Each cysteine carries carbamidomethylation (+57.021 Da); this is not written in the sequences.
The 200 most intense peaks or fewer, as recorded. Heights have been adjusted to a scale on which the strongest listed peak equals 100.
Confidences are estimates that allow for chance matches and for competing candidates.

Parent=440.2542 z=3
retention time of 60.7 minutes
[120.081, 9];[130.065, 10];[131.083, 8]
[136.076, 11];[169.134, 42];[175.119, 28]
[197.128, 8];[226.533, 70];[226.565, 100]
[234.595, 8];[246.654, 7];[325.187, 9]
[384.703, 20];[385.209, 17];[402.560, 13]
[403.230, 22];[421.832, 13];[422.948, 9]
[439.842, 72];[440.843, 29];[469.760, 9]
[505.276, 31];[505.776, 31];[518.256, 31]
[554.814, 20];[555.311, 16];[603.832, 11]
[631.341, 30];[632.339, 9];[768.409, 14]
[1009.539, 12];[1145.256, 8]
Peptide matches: {"LPVAGLHIDLDR": "99%"}
Modifications: none
Theoretical neutral mass: 1317.7405 Da
Cleavages seen: 9 of 11
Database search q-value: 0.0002
Neutral mass: 1317.741 Da
Ions assigned: 175.119 [y1], 403.230 [y3], 518.256 [y4], 631.341 [y5], 384.703 [y6++], 469.760 [y8++], 1009.539 [y9], 505.276 [y9++], 554.814 [y10++], 402.560 [y11+++], 325.187 [internal PVAG], 505.776 [y9++ 13C], 555.311 [y10++ 13C], 632.339 [y5 13C]

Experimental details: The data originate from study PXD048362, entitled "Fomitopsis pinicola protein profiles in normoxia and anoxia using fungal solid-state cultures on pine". Organism(s): Fomitopsis pinicola. The sample was digested using trypsin. The instrument used was Orbitrap Exploris 480.